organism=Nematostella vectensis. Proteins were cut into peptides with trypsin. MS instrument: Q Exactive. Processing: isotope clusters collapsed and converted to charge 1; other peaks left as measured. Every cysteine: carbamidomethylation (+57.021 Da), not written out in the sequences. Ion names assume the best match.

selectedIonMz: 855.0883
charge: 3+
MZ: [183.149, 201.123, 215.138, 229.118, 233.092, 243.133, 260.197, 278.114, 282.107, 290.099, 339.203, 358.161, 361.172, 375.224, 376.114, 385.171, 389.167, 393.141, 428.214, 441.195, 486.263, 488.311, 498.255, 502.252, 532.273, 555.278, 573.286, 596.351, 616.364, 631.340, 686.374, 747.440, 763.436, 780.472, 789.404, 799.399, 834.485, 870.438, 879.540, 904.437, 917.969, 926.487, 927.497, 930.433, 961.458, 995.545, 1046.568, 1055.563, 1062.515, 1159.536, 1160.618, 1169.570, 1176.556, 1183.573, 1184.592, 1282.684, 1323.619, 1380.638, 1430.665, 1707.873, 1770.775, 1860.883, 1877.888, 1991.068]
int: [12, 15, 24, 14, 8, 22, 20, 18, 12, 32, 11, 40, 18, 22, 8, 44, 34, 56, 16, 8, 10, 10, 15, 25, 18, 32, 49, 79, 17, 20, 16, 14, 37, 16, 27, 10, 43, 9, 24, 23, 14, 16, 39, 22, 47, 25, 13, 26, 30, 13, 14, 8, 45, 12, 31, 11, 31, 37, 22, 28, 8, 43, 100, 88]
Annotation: 532.27 = y5, 631.34 = y6 +V, 789.40 = y8 +SA, 904.44 = y9 +D, 961.46 = y10 +G, 1062.52 = y11 +T, 1176.56 = y12 +N, 1323.62 = y13 +F, 1380.64 = y14 +G, 1877.89 = y19, 290.10 = b3 +SSD, 389.17 = b4 +V, 502.25 = b5 +I, 573.29 = b6 +A, 686.37 = b7 +L, 201.12 = y2-NH3, 1159.54 = y12-NH3, 930.43 = y19-H2O++, 555.28 = b6-H2O, 361.17 = a4, 385.17 = internal PTAD, 498.26 = internal PTADL
Candidate sequences:
1. SSDVIALPTADLGFNTGDSAVNEAAK - 99%
Chemical formula: C109H175N29O42 | Precursor error: -0.7 ppm | Bond coverage: 14 of 25 | Source protein: RNA transcription, translation and transport factor protein (NEMVEDRAFT_v1g99348, A7RZT2) | Residues: 169-194 | Organism: Nematostella vectensis | Order not shown by the fragments: S1-D3, P8-L12, S19-A20, N22-K26